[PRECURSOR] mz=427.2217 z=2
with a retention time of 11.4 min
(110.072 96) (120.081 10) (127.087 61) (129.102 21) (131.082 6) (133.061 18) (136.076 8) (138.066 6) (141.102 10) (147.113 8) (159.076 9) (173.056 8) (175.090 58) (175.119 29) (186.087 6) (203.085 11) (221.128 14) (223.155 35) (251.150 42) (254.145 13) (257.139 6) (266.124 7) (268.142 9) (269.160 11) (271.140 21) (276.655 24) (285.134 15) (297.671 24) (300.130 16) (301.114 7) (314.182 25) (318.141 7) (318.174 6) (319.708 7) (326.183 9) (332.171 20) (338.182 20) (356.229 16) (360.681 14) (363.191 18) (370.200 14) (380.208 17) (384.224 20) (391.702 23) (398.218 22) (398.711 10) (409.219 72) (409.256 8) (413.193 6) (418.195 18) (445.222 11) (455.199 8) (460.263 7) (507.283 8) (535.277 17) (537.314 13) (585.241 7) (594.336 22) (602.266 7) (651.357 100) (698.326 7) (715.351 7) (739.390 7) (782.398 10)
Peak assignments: y(1) 175.119, y(2) 338.182, y(3) 409.219, y(4) 537.314, y(4)^2+ 269.160, y(6) 739.390, y(6)^2+ 370.200, b(2) 186.087, b(4) 445.222, Y immonium 136.076
Peptide: [+43.0058]-AAMKAYR
Confidence: 0.80
Not ruled out: another sequence or form (prob. 0.20)
Observed mass: 852.429 Da

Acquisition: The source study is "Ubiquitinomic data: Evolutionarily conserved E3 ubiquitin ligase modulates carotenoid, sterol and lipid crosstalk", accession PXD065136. The sample originates from Phaffia rhodozyma. Experimental condition: strain: CBS 6938; genotype: wild type; material: cells; time: 12 h culture; extract: K-ε-GG ubiquitin remnant peptide enrichment. The peptides result from digestion with trypsin. Peptides were fragmented with HCD and the spectra were recorded on Q Exactive HF-X.